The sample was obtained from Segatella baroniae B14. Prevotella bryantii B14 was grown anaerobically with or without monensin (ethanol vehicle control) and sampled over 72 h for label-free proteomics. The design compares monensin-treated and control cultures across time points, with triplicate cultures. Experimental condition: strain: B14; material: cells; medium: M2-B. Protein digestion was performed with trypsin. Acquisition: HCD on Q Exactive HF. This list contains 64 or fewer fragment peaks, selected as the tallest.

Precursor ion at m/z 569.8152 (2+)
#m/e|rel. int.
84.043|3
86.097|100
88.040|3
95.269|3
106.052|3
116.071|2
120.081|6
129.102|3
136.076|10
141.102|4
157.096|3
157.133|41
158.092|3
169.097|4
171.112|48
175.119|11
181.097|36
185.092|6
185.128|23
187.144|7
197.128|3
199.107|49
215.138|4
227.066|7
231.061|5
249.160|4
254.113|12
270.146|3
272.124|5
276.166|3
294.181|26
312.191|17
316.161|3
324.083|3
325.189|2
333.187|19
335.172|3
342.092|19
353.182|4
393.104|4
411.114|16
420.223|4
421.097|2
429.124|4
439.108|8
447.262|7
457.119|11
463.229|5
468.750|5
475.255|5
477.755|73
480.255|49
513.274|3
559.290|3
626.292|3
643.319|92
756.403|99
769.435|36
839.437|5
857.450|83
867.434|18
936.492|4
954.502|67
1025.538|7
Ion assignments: 175.119 is y1 +R, 276.166 is y2 +T, 333.187 is y3 +G, 480.255 is y4 +F, 643.319 is y5 +Y, 756.403 is y6 +L, 857.450 is y7 +T, 954.502 is y8 +P, 477.755 is y8²⁺, 1025.538 is y9 +A, 513.274 is y9²⁺, 185.128 is b2 +IA, 158.092 is y1-NH3, 316.161 is y3-NH3, 463.229 is y4-NH3, 626.292 is y5-NH3, 839.437 is y7-H2O, 420.223 is y7-H2O²⁺, 936.492 is y8-H2O, 468.750 is y8-H2O²⁺, 157.133 is a2, 141.102 is int. AP-CO, 169.097 is int. AP, 171.112 is int. PT-CO, 181.097 is int. PT-H2O, 187.144 is int. TL-CO, 197.128 is int. TL-H2O, 199.107 is int. PT, 215.138 is int. TL, 270.146 is int. APT, 294.181 is int. PTL-H2O, 312.191 is int. PTL, 475.255 is int. PTLY, 86.097 is imm(L/I), 120.081 is imm(F), 136.076 is imm(Y)
Putative peptide: IAPTLYFGTR
Assignment confidence: almost certain
PTMs: none
Error: -2.1 ppm
Share of listed intensity explained: 82%
Bond coverage: 9 of 9
Species: Segatella baroniae
Measured neutral mass: 1137.616 Da
Stretches of unproven order: none